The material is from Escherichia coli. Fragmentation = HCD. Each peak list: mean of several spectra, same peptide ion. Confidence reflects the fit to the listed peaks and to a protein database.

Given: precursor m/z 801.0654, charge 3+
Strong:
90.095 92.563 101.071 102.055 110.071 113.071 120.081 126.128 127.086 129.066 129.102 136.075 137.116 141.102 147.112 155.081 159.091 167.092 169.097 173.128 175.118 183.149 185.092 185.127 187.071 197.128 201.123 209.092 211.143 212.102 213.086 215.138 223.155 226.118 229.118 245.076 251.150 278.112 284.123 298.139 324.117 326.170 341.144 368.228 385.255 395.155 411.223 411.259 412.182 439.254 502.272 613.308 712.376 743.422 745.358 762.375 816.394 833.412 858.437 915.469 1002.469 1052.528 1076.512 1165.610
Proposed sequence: GPGELDEQPAEILHGDMVQPLR
Est. probability: 90%
Modifications: none; Share of listed intensity explained: 38%; Protein's organism: Escherichia coli; Residues the ladder does not order: G1-P2, L5-I12, G15-D16, M17-Q19, P20-L21
Explained peaks: 101.071 -> immonium Q, 102.055 -> immonium E, 110.071 -> immonium H, 127.086 -> a2, 155.081 -> b2, 175.118 -> y1, 212.102 -> b3, 284.123 -> internal PGE, 298.139 -> internal PAE, 341.144 -> b4, 368.228 -> y3-NH3, 385.255 -> y3, 411.223 -> internal PAEI, 743.422 -> y6, 915.469 -> y8, 1052.528 -> y9, 1165.610 -> y10